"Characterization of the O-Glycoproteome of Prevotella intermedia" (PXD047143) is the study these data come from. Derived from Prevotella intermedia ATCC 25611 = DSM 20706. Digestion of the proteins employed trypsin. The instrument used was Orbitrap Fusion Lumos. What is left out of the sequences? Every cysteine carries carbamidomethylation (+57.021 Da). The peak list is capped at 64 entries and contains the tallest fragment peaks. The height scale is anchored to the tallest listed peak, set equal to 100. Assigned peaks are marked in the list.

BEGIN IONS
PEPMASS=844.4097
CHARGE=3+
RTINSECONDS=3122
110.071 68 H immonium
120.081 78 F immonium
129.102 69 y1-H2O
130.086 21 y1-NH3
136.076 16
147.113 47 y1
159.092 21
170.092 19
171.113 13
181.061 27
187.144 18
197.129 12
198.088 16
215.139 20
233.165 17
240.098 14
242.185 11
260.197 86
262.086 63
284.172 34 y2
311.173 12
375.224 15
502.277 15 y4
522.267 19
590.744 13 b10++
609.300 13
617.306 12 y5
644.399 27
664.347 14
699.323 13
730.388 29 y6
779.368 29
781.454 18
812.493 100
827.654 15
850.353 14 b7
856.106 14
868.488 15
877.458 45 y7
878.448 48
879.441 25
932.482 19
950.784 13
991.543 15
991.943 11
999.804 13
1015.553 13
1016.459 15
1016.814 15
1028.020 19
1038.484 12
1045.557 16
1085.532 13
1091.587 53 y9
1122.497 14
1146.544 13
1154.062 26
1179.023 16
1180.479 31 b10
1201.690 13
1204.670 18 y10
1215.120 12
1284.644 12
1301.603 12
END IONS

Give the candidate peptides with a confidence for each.
1) KEQEM(ox)TSQSDFITLFIDAFHK, firm

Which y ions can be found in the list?
y1, y2, y4, y5, y6, y7, y9 and y10.

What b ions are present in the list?
b7 and b10.

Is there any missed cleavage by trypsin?
1 missed: after K1.